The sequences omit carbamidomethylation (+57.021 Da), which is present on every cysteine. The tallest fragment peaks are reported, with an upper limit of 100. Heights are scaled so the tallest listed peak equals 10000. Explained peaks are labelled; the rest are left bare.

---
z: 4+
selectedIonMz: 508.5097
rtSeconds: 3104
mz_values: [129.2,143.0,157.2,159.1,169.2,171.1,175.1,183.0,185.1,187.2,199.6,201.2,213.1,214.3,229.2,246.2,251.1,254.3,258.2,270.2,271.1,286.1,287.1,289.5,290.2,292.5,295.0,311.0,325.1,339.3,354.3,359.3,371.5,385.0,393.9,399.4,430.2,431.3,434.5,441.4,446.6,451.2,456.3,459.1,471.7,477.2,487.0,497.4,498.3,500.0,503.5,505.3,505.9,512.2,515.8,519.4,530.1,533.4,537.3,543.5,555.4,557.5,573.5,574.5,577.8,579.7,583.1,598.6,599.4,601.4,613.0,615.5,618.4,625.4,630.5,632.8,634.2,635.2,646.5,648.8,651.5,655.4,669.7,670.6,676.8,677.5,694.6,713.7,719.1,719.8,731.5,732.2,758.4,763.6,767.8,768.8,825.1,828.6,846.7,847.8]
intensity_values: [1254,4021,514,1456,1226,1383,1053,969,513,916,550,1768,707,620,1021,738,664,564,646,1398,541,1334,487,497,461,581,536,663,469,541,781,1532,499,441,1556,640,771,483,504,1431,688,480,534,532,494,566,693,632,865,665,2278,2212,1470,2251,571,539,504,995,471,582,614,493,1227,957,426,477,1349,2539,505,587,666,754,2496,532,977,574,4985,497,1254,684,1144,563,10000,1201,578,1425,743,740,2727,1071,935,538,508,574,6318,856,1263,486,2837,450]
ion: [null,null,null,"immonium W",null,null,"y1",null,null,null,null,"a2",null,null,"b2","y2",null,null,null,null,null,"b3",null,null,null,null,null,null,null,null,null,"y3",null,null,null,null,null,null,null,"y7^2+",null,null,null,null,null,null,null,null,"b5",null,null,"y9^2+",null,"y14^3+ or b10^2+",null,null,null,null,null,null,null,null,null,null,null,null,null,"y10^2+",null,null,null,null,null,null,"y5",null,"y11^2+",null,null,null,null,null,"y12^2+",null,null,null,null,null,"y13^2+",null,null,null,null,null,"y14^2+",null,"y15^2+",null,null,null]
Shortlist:
  IDGPDPVAAWGAHNRDLAR [99%]
Calculated mass: 2030.0082 Da
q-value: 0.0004
Neutral mass: 2030.010 Da
Stretches of unproven order: I1-D2, G11-A12, H13-N14, R15-D16

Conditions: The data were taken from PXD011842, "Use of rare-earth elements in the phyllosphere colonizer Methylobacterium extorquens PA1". Material from Methylorubrum extorquens PA1 was analysed. Sample details: strain: PA1; material: bacterial cells. enzyme=trypsin. Measured on Orbitrap Fusion (HCD). MS2 resolution: low (0.5 m/z tolerance).